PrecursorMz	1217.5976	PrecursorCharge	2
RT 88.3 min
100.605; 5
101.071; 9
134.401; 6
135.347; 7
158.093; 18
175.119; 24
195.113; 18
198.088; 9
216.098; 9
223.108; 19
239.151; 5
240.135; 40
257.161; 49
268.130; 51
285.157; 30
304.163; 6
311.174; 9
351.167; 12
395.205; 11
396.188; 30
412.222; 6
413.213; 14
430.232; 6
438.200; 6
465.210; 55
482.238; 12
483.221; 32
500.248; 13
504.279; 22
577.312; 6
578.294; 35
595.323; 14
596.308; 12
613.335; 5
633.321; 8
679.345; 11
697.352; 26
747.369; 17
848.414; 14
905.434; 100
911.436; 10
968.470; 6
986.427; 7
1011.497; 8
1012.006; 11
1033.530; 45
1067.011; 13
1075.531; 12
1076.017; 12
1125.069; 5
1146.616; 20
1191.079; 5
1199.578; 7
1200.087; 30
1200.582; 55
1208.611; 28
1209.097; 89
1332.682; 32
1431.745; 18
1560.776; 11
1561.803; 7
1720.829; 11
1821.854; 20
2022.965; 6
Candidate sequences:
1. [+57.0215]-QVQSLTC[+57.0215]EVDALKGTNESLER (confidence 0.55)
Neutral mass: 2433.181 Da
Labelled peaks: y1 = 175.119; y2 = 304.163; y4 = 504.279; y5 = 633.321; y6 = 747.369; y7 = 848.414; y8 = 905.434; y9 = 1033.530; y10 = 1146.616; y12 = 1332.682; y13 = 1431.745; y14 = 1560.776; y15 = 1720.829; y16 = 1821.854; y16++ = 911.436; y18++ = 1011.497; y19++ = 1075.531; y20++ = 1125.069; b2 = 285.157; b3 = 413.213; b4 = 500.248; b5 = 613.335; y19-NH3++ = 1067.011; b2-NH3 = 268.130; b3-H2O = 395.205; b3-NH3 = 396.188; b4-H2O = 482.238; b4-NH3 = 483.221; b5-H2O = 595.323; b5-NH3 = 596.308; b6-NH3 = 697.352; b8-NH3 = 986.427; a1 = 158.093; a2 = 257.161; precursor-H2O++ = 1208.611; precursor-NH3++ = 1209.097; internal QS-H2O = 198.088; internal QS = 216.098; internal QSLT = 430.232; Q immonium = 101.071; y18++ M+1 = 1012.006

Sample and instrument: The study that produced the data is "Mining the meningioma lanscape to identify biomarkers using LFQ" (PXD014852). The sample derives from Homo sapiens. Experimental condition: material: brain tumor tissue; clinical group: meningioma. Proteins were digested with trypsin. How were the spectra acquired? On Q Exactive, using HCD.